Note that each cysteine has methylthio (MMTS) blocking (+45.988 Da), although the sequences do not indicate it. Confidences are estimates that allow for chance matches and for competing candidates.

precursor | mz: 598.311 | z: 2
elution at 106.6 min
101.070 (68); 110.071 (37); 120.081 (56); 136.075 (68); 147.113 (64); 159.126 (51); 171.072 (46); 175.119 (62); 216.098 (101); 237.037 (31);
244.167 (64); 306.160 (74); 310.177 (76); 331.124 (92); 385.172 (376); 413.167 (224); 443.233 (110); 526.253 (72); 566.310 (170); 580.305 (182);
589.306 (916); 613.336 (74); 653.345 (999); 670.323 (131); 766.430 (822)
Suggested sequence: QSDVLSFIMR 99%
Modified residues: none
Chemical formula: C52H86N14O16S
Calculated monoisotopic mass: 1194.6067 Da
Matched intensity: 74%
Bonds covered: 7 of 9
Neutral mass: 1194.607 Da
Residues the ladder does not order: Q1-S2, F7-I8
Annotation:
101.070 (68) a1; 110.071 (37) n/a; 120.081 (56) immonium F; 136.075 (68) n/a; 147.113 (64) n/a; 159.126 (51) n/a; 171.072 (46) n/a; 175.119 (62) y1; 216.098 (101) b2; 237.037 (31) n/a;
244.167 (64) n/a; 306.160 (74) y2; 310.177 (76) n/a; 331.124 (92) b3; 385.172 (376) n/a; 413.167 (224) b4-NH3; 443.233 (110) n/a; 526.253 (72) b5-NH3; 566.310 (170) y4; 580.305 (182) n/a;
589.306 (916) prec-H2O++; 613.336 (74) n/a; 653.345 (999) y5; 670.323 (131) n/a; 766.430 (822) y6

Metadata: Sample source (organism): Paramecium triaurelia. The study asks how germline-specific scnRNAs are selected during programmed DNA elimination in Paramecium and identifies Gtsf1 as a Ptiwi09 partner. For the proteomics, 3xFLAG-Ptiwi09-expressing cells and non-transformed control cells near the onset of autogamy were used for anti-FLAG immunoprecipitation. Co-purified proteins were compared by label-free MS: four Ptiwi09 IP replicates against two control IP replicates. The sample: strain: 51; material: whole cells; time: about 1.5 h before onset of autogamy; extract: anti-FLAG immunoprecipitation. Protein cleavage by trypsin. Data were collected on LTQ Orbitrap Elite.